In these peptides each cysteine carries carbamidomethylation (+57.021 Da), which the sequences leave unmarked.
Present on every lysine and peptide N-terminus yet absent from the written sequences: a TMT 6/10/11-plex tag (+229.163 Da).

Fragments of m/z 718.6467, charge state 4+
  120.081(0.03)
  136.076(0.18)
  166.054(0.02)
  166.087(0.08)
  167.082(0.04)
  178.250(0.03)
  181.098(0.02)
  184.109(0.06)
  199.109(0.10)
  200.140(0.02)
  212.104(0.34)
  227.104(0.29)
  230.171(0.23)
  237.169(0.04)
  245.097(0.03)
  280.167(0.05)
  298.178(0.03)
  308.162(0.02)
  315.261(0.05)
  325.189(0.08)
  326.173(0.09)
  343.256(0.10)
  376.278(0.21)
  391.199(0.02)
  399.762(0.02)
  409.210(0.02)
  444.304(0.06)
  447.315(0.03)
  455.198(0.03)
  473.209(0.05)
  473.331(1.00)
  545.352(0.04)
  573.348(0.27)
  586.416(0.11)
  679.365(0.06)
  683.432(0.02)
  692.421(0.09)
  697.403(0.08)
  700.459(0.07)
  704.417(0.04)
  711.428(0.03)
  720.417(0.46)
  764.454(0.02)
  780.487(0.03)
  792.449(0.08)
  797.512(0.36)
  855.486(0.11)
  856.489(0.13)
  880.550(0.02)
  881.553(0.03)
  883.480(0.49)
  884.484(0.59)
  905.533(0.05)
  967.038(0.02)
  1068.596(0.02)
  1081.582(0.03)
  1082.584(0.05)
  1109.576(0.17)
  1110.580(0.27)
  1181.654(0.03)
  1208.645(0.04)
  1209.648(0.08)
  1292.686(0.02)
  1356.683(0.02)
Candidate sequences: {"QTYGLIYNTGEVNAVTTIEQAK": "probable"}
Formula: C122[13C]8H209N29[15N]2O41
Precursor error: +5.1 ppm
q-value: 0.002
Organism: Desulfitobacterium hafniense
Neutral mass: 2870.558 Da
Ion assignments:
  120.081(0.03) [?]
  136.076(0.18) [immonium Y]
  166.054(0.02) [?]
  166.087(0.08) [?]
  167.082(0.04) [?]
  178.250(0.03) [?]
  181.098(0.02) [?]
  184.109(0.06) [?]
  199.109(0.10) [?]
  200.140(0.02) [?]
  212.104(0.34) [?]
  227.104(0.29) [?]
  230.171(0.23) [cleaved tag]
  237.169(0.04) [?]
  245.097(0.03) [?]
  280.167(0.05) [?]
  298.178(0.03) [?]
  308.162(0.02) [?]
  315.261(0.05) [?]
  325.189(0.08) [?]
  326.173(0.09) [?]
  343.256(0.10) [?]
  376.278(0.21) [y1]
  391.199(0.02) [?]
  399.762(0.02) [?]
  409.210(0.02) [?]
  444.304(0.06) [?]
  447.315(0.03) [y2]
  455.198(0.03) [?]
  473.209(0.05) [?]
  473.331(1.00) [?]
  545.352(0.04) [?]
  573.348(0.27) [?]
  586.416(0.11) [?]
  679.365(0.06) [b4]
  683.432(0.02) [?]
  692.421(0.09) [?]
  697.403(0.08) [?]
  700.459(0.07) [?]
  704.417(0.04) [y4]
  711.428(0.03) [?]
  720.417(0.46) [?]
  764.454(0.02) [a5]
  780.487(0.03) [?]
  792.449(0.08) [b5]
  797.512(0.36) [?]
  855.486(0.11) [?]
  856.489(0.13) [?]
  880.550(0.02) [?]
  881.553(0.03) [?]
  883.480(0.49) [?]
  884.484(0.59) [?]
  905.533(0.05) [b6]
  967.038(0.02) [?]
  1068.596(0.02) [b7]
  1081.582(0.03) [?]
  1082.584(0.05) [?]
  1109.576(0.17) [?]
  1110.580(0.27) [?]
  1181.654(0.03) [?]
  1208.645(0.04) [?]
  1209.648(0.08) [?]
  1292.686(0.02) [?]
  1356.683(0.02) [?]

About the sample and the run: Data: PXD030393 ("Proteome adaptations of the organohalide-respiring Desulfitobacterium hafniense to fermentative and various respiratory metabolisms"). The sample derives from Desulfitobacterium hafniense DCB-2. Conditions of this sample: strain: DCB-2; material: cells; extract: OFF-Gel peptide fraction; fraction: 02. Protease used: trypsin. Spectra were recorded on Orbitrap Fusion Lumos using HCD fragmentation.